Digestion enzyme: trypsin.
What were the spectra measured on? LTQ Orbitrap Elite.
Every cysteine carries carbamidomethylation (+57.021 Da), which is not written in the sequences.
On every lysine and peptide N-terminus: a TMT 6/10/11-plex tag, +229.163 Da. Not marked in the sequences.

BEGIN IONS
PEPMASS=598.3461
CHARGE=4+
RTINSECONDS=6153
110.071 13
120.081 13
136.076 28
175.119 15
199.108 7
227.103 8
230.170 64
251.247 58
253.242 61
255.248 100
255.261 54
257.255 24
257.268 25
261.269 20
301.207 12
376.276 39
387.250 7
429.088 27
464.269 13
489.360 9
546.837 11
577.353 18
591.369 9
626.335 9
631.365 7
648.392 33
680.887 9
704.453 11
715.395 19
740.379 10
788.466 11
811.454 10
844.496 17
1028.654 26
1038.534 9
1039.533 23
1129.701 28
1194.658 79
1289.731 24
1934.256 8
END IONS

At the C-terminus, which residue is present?
Lysine [K].

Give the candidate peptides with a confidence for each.
AKDIAATCASVPEELK, confident

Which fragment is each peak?
  376.276 y1
  489.360 y2
  844.496 y5
  301.207 b1
  387.250 b3²⁺
  1028.654 b6
  1129.701 b7
  1289.731 b8
  680.887 b9²⁺
  715.395 b10-H2O²⁺
  230.170 intact tag

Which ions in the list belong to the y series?
y1, y2 and y5.

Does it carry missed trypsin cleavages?
Number missed: 1, directly after K2.